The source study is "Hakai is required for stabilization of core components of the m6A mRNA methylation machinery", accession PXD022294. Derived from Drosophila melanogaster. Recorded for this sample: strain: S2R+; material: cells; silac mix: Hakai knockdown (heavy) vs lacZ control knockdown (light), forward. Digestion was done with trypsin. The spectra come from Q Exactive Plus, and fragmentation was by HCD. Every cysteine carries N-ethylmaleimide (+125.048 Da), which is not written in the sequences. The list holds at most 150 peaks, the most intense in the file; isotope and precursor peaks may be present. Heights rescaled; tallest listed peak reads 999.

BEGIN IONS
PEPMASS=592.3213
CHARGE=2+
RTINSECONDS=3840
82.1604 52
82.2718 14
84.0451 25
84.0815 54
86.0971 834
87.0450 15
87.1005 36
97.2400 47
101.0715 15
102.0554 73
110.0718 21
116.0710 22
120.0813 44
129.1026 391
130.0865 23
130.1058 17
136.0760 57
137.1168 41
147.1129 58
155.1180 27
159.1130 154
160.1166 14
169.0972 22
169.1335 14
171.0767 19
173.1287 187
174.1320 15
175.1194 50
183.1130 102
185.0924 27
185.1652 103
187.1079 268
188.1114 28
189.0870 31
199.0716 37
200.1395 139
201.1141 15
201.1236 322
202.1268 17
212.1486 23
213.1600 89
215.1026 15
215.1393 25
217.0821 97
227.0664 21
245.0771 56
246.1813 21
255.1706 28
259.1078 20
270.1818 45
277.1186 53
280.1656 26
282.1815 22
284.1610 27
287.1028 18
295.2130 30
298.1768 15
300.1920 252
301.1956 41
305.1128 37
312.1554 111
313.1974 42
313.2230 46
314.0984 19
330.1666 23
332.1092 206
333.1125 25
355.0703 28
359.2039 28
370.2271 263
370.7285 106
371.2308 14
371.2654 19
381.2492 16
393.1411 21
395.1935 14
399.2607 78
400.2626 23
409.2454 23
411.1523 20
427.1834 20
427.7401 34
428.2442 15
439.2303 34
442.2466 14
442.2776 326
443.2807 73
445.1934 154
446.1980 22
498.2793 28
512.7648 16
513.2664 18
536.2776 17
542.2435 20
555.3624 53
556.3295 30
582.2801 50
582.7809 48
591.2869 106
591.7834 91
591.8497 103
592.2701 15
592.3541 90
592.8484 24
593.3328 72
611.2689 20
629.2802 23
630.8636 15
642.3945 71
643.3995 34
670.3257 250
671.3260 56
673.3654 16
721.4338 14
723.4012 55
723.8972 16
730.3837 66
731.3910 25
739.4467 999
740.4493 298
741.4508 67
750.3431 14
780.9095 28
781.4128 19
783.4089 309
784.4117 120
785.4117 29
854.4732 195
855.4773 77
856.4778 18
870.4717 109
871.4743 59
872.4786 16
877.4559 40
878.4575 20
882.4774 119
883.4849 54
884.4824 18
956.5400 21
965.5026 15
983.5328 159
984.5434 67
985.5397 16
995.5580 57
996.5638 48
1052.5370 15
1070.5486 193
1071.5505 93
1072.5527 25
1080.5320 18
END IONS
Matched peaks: y1 175.1194, y4 442.2776, y5 555.3624, y6 642.3945, y7 739.4467, y7 2+ 370.2271, y8 854.4732, y8 2+ 427.7401, y10 1070.5486, b2 201.1236, b3 330.1666, b4 445.1934, b5 542.2435, b6 629.2802, y7-H2O 721.4338, y9-H2O 965.5026, y10-H2O 1052.5370, b2-H2O 183.1130, b3-H2O 312.1554, b4-H2O 427.1834, b6-H2O 611.2689, a2 173.1287, internal-PS 185.0924, internal-SE-CO 189.0870, internal-SE-H2O 199.0716, internal-SE 217.0821, internal-ED-H2O 227.0664, internal-ED 245.0771, internal-PSL-H2O 280.1656, internal-PSL 298.1768, internal-SED-H2O 314.0984, internal-SED 332.1092, internal-LPVA 381.2492, Imm-E-H2O 84.0451, Imm-L/I 86.0971, Imm-E 102.0554, Imm-L/I 13C 87.1005, a2 13C 174.1320, b2 13C 202.1268, internal-SED 13C 333.1125, y7 2+ 13C 370.7285, y7 2+ 13C2 371.2308, y8 2+ 13C 428.2442, y4 13C 443.2807, b4 13C 446.1980, y6 13C 643.3995, y7 13C 740.4493, y7 13C2 741.4508, y8 13C 855.4773, y8 13C2 856.4778, y10 13C 1071.5505, y10 13C2 1072.5527
Best match: ISEDPSLPVAR (confidence 0.99)
Chemical formula: C51H86N14O18; Explained intensity: 51%; Bond coverage: 8 of 10; Protein match: Asparagine--tRNA ligase, cytoplasmic (AsnRS, Q9V434); Residues: 113-123; Organism: Drosophila melanogaster; Neutral mass: 1182.628 Da; Order not fixed by the main ion series: P8-A10
Another precursor seems to contribute: AKLFTNVYVK (2+), giving y1 147.1129, b2 200.1395, y2 246.1813, b3 313.2230, y3 409.2454, y6 723.4012, y7 870.4717